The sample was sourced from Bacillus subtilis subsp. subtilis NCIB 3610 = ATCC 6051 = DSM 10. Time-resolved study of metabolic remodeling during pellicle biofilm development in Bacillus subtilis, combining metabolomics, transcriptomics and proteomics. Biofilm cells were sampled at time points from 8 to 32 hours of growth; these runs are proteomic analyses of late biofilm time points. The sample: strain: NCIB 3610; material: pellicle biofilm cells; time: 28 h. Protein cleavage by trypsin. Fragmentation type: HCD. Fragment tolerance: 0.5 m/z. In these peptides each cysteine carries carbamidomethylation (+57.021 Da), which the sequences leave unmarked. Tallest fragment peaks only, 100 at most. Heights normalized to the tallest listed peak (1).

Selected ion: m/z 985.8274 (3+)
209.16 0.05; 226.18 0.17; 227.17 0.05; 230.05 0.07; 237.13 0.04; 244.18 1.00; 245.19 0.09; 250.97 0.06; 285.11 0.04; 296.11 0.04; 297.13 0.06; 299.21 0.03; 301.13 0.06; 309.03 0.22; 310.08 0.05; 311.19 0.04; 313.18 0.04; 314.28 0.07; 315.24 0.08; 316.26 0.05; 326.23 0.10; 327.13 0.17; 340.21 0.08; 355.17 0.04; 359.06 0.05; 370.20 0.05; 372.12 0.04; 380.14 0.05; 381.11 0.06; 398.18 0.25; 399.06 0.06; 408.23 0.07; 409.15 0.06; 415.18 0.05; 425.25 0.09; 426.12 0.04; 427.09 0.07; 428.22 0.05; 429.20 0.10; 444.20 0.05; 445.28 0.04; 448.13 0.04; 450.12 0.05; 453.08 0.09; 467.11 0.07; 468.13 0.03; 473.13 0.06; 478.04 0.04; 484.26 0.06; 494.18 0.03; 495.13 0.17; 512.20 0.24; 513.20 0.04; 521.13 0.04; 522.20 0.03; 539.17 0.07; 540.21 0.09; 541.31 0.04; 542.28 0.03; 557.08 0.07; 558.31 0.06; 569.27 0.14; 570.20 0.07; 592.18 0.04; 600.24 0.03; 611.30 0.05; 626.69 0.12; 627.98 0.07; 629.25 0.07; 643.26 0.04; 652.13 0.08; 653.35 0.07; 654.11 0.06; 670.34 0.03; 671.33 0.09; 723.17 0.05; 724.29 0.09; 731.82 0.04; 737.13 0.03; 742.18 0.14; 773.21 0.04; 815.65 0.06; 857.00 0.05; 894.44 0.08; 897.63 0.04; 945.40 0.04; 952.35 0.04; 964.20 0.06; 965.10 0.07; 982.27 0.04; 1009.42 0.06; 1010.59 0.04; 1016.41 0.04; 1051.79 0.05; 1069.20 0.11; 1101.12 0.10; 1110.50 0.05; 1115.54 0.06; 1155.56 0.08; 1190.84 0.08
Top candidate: PTQANPQGGISNQEAPIHVSNVM[Oxidation]PLDPK - 99%
PTMs: oxidation on M23; Calculated mass: 2954.4556 Da; Error: +1.6 ppm; Intensity explained: 36%; Organism: Bacillus subtilis
Interpreted peaks: y2 = 244.18; b4 = 398.18; b5 = 512.20; b3-H2O = 309.03; y2-H2O = 226.18; b5-NH3 = 495.13; b3 = 327.13; y5 = 569.27; y21-H2O 2+ = 1101.12; b4-NH3 = 381.11; b4 iso1 = 399.06; y10 = 1115.54; b4-H2O = 380.14; y9 = 1016.41; b5 iso1 = 513.20; b5-H2O = 494.18